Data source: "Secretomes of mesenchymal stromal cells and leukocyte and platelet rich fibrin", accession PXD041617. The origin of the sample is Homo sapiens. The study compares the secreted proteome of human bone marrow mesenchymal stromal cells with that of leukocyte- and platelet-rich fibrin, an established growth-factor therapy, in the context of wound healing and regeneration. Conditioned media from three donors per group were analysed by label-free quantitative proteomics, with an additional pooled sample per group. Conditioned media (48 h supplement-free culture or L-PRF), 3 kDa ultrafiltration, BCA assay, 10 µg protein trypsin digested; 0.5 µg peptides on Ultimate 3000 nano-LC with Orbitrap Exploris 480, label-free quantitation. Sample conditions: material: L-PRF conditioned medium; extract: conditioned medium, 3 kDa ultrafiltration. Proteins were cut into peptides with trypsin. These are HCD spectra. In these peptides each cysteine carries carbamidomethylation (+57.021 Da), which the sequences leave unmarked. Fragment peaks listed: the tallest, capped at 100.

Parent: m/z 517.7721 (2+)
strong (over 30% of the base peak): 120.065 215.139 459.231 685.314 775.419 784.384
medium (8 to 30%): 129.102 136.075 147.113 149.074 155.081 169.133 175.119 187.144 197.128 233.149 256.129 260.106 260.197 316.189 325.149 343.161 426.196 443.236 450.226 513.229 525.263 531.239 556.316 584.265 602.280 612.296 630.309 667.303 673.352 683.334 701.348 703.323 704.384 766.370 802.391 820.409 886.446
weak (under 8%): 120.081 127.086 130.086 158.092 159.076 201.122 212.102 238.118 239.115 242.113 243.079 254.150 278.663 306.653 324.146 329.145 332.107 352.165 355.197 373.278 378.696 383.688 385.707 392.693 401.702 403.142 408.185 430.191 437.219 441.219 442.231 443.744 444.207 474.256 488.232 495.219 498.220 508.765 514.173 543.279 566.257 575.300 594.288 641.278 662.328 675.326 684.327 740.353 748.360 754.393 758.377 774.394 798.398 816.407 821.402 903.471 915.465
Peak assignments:
- y1, 120.065
- a2, 169.133
- b2, 197.128
- y2-H2O, 215.139
- y2, 233.149
- int PGT-H2O, 238.118
- b3, 254.150
- int PGT, 256.129
- y3-H2O, 316.189
- int PGTS, 343.161
- b4, 355.197
- b5, 442.231
- int PGTST, 444.207
- y5-H2O, 474.256
- precursor-H2O^2+, 508.765
- b6-H2O, 525.263
- int PGTSTS, 531.239
- b6, 543.279
- y6-H2O, 575.300
- b7-H2O, 612.296
- b7, 630.309
- y7-H2O, 662.328
- a8, 673.352
- b8-H2O, 683.334
- b8, 701.348
- a9, 774.394
- b9-H2O, 784.384
- b9, 802.391
- y9-H2O, 820.409
- b10, 915.465
Putative IDs:
1. VPGTSTSATLT: 98%
Mods: none; Molecular formula: C43H75N11O18; Theoretical neutral mass: 1033.5292 Da; Precursor mass error: +0.5 ppm; Explained intensity: 44%; Cleavage: one end was not made by the enzyme